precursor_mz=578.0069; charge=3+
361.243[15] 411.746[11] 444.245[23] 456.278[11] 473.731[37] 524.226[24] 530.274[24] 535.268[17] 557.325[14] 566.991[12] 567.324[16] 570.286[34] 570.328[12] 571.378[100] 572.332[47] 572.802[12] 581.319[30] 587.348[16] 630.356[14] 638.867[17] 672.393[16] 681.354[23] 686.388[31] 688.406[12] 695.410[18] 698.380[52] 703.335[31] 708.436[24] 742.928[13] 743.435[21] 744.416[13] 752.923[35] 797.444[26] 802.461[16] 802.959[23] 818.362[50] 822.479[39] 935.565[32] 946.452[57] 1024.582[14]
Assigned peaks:
y(3)	361.243
y(7)(2+)	411.746
b(4)	456.278
b(5)	570.328
y(5)	571.378
precursor-NH3(3+)	572.332
b(10)-NH3(2+)	572.802
b(10)(2+)	581.319
y(11)-NH3(2+)	630.356
y(11)(2+)	638.867
b(6)-NH3	681.354
b(12)(2+)	686.388
y(12)(2+)	695.410
b(6)	698.380
y(6)	708.436
b(13)(2+)	742.928
b(13)(2+) isotope	743.435
y(13)-NH3(2+)	744.416
y(13)(2+)	752.923
b(7)	797.444
y(14)(2+)	802.461
y(14)(2+) isotope	802.959
y(7)	822.479
y(8)	935.565
b(9)	1024.582
Candidate sequences:
  KVDINQVLNHPIITK: 0.99
Precursor error: -3.1 ppm | Backbone bonds with an ion: 12 of 14 | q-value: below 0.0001 | Measured neutral mass: 1730.999 Da | Stretches of unproven order: P11-I12, T14-K15

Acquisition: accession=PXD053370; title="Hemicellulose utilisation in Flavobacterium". Organism(s): Flavobacterium sp. F52. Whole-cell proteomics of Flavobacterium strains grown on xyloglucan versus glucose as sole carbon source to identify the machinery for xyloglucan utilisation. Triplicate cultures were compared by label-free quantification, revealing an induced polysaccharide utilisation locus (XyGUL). Sample conditions: strain: DSM2064 (UW101); material: whole cells; medium: minimal A medium with glucose. Cleavage enzyme: trypsin. The mass spectrometer was Orbitrap Fusion.